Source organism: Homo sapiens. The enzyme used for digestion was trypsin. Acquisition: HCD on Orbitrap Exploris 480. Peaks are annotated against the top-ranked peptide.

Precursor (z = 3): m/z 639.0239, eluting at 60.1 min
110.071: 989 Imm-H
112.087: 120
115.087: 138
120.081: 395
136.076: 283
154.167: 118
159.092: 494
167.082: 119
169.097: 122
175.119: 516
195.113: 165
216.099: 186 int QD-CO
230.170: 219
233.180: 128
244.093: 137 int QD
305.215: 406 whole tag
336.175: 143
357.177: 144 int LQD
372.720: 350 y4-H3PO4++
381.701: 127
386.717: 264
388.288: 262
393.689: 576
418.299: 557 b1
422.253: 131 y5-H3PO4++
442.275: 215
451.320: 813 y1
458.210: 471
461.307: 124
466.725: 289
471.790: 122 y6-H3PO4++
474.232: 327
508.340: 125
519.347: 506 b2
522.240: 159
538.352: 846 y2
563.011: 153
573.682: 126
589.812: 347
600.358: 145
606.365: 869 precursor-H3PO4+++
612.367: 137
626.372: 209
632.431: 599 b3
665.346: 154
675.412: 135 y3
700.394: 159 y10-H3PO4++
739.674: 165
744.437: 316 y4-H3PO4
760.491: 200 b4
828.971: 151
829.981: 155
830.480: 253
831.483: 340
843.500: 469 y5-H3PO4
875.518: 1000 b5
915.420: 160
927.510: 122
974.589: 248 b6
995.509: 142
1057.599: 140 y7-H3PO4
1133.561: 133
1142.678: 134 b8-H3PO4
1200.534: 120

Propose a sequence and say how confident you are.
(tmtpro)-ITLQDVVS(ph)HSK(tmtpro) (99%)